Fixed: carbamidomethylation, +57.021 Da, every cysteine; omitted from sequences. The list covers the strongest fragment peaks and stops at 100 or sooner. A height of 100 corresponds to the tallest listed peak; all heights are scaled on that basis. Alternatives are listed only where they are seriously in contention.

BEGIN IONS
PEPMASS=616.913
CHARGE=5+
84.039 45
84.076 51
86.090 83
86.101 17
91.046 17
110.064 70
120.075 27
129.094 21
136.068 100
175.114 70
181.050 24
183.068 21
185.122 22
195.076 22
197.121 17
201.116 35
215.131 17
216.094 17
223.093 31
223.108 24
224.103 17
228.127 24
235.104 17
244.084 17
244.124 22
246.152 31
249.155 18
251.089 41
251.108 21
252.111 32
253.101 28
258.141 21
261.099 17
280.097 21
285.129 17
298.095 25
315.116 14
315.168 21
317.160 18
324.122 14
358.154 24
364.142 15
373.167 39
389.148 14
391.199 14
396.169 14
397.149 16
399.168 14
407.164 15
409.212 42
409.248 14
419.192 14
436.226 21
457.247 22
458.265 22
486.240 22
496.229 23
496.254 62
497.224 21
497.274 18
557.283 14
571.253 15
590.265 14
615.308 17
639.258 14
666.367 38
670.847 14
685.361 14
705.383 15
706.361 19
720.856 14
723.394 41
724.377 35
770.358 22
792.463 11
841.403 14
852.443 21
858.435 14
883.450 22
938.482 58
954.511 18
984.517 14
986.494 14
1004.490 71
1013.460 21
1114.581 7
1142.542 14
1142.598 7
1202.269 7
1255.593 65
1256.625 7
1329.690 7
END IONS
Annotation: 246.15 = y2; 409.21 = y3; 496.25 = y4; 666.37 = y6; 938.48 = y9; 373.17 = b3; 1004.49 = b8; 1255.59 = b10; 706.36 = y7-17; 986.49 = b8-18
Call: KDEIIEEFHNIAIAQDYISQGGLSYAR (confidence 0.90)
Molecular formula: C137H210N36O45; Intensity explained: 19%; Protein match: Flagellar motor switch protein FliG (fliG, P23448); Location: 57-83; Protein's organism: Bacillus subtilis; Neutral mass: 3079.529 Da

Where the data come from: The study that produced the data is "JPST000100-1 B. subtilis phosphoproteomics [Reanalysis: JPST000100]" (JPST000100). The sample was taken from Bacillus subtilis. Sample details: extract: phosphopeptide enrichment. The peptides come from proteins digested with trypsin. The instrument used was TripleTOF 5600.